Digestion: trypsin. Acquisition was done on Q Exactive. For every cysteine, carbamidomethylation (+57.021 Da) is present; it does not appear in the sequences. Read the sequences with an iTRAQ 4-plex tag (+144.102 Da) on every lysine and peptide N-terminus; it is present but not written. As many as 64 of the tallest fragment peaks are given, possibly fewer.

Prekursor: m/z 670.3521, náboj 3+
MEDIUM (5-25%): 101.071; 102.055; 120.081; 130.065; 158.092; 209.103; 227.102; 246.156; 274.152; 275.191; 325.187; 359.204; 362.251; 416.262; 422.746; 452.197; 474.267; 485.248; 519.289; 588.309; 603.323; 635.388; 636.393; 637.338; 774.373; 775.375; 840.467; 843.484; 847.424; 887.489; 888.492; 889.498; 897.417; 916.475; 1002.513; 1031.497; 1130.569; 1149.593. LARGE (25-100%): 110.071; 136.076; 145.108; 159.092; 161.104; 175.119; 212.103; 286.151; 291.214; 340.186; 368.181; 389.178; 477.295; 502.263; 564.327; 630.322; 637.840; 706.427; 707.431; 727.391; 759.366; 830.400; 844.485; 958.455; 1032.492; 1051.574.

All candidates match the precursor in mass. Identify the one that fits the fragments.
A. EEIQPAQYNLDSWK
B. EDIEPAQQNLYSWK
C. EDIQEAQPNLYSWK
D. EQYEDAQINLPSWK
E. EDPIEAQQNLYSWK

It's C: EDIQEAQPNLYSWK.

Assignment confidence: high, 90%
Fragment matches: 101.071 -> imm. Q | 102.055 -> imm. E | 136.076 -> imm. Y | 145.108 -> intact tag | 159.092 -> imm. W | 246.156 -> a1 | 274.152 -> b1 | 291.214 -> y1 | 325.187 -> int PNL | 389.178 -> b2 | 474.267 -> a3 | 477.295 -> y2 | 502.263 -> b3 | 564.327 -> y3 | 630.322 -> b4 | 727.391 -> y4 | 759.366 -> b5 | 830.400 -> b6 | 840.467 -> y5 | 958.455 -> b7 | 1051.574 -> y7